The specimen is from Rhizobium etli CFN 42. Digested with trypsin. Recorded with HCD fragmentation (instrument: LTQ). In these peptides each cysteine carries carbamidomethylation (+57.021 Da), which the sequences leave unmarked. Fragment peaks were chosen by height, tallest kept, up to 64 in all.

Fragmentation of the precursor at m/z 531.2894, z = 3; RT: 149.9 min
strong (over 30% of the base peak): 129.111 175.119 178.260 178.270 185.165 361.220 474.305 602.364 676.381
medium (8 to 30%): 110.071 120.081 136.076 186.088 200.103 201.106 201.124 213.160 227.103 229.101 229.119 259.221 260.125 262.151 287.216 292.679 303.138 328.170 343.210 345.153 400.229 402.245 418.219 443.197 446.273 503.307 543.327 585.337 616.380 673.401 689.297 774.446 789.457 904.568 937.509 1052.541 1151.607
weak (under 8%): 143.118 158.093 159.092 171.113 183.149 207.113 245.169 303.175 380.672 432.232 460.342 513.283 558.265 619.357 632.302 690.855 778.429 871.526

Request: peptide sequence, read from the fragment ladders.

Precursor at m/z 531.2894 and 3+, hence neutral mass 1590.846 Da.

y series, C-terminal residue first, counted from water plus a proton (19.018):
y1 175.119: +156.101 = R
y2 262.151: +87.032 = S
y3 361.220: +99.069 = V
y4 474.305: +113.085 = L/I
y5 602.364: +128.059 = Q
y6 673.401: +71.037 = A
y7 774.446: +101.045 = T
y8 937.509: +163.063 = Y
y9 1052.541: +115.032 = D
y10 1151.607: +99.066 = V
Delta mass, final y ion to intact peptide (MH+): 440.25 = an unread stretch

That gives [440.25]VDYTAQLVSR; these steps do not settle the rest. Read L as L or I.

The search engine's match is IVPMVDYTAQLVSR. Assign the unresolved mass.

IVPM accounts for the 440.25 gap (calc. 440.246).
Calculated mass 1590.844 Da; observed 1590.846 Da.

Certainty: very strong, 99%
Fragment assignments: 185.165 (a2) | 474.305 (y4) | 175.119 (y1) | 602.364 (y5) | 361.220 (y3) | 136.076 (imm. Y) | 1151.607 (y10) | 213.160 (b2) | 443.197 (internal PMVD) | 673.401 (y6) | 1052.541 (y9) | 343.210 (y3-H2O) | 262.151 (y2) | 774.446 (y7) | 585.337 (y5-NH3) | 937.509 (y8) | 292.679 (y5-H2O++) | 328.170 (internal VPM) | 158.093 (y1-NH3)